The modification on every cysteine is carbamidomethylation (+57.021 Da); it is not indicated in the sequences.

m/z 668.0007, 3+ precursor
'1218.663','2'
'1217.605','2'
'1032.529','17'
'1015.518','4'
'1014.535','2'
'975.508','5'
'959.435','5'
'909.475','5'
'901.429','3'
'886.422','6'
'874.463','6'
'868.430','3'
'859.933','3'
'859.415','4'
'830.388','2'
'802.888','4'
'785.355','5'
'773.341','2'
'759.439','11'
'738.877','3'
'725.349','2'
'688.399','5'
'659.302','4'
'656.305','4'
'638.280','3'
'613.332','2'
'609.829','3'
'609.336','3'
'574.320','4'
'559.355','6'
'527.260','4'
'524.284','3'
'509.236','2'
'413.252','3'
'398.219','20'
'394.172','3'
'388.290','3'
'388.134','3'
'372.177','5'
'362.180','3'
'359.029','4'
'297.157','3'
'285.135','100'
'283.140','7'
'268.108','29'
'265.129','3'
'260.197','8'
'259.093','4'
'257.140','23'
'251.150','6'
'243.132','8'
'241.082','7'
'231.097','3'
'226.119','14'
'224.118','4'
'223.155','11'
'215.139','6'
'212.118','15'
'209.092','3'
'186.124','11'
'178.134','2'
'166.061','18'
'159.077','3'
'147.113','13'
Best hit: FHIEEEGKGTDAEGNKIK
Probability correct: 0.99
Calculated mass: 2000.9803 Da
Explained intensity: 65%
Bond coverage: 14 of 17
Protein match: Phosphoglycerate kinase (MMYC01_206016, A0A175W3X8)
Location: 124-141
Species: Madurella mycetomatis
Observed mass: 2000.980 Da
Assigned peaks:
b2	285.135
a2	257.140
b3	398.219
y10	1032.529
y1	147.113
int GK	186.124
int HI-CO	223.155
y7	759.439
y2	260.197
int IE	243.132
int EE-H2O	241.082
y5	559.355
y8	874.463
int IE-CO	215.139
int HI	251.150
y9	975.508
y6	688.399
int IEE	372.177
b6	785.355
y15^2	802.888
b4	527.260
y10-NH3	1015.518
int EE	259.093
b5	656.305
y3	388.290
int GNKI	413.252
int EE-CO	231.097
y12^2	609.336
int GT	159.077
int EEE	388.134
int HIEE	509.236
y10-H2O	1014.535

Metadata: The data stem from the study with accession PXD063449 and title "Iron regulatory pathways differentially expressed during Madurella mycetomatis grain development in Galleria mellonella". Sampled organism(s): Madurella mycetomatis. Conditions of this sample: strain: MM55; material: mycelia; treatment: iron limitation; time: 7 days; medium: iron-deplete yeast nitrogen base with glucose and glutamine, pH 6.5; extract: SDS lysate, FASP tryptic digest. The proteins had been digested by trypsin. Precursors were fragmented using HCD; instrument: Q Exactive.